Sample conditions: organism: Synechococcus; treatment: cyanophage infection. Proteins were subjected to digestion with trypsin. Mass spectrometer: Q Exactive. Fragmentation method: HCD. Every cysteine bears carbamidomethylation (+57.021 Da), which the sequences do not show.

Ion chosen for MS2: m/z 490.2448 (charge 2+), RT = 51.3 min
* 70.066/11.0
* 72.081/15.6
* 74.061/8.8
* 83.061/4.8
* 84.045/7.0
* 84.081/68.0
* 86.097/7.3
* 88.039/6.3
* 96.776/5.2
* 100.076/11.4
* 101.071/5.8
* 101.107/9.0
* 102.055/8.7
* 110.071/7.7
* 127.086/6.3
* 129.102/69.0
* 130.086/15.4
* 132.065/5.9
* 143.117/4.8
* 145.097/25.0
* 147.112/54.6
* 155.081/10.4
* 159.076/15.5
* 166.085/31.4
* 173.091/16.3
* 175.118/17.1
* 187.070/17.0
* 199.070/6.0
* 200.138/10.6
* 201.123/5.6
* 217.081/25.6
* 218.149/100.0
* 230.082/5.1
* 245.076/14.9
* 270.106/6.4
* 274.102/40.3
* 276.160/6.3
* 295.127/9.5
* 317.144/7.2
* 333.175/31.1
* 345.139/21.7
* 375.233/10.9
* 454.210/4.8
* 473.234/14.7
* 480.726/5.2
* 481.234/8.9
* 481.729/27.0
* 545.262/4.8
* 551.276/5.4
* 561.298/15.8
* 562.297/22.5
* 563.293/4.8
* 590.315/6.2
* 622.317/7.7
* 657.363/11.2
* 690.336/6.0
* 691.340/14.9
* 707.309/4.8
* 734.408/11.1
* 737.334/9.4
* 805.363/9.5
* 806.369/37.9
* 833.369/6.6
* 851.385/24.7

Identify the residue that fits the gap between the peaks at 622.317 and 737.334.
With a residue mass of 115.027, aspartate (D) matches the gap of 115.017.

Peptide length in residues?
Residues: 9.

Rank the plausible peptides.
KNDAGFAEK [99%]

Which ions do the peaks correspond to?
84.045: imm E-H2O
84.081: imm K-NH3
88.039: imm D
101.107: a1
102.055: imm E
129.102: y1-H2O
130.086: y1-NH3
147.112: y1
276.160: y2
481.234: p-H2O(2+)
481.729: p-NH3(2+)
551.276: y5
622.317: y6
737.334: y7
833.369: b8
851.385: y8

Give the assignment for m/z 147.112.
m/z 147.112 represents y1, namely the last residue (K), charge 1+.

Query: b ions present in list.
b8.

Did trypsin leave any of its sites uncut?
The count is 1, after K1.

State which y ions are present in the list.
y1, y2, y5, y6, y7 and y8.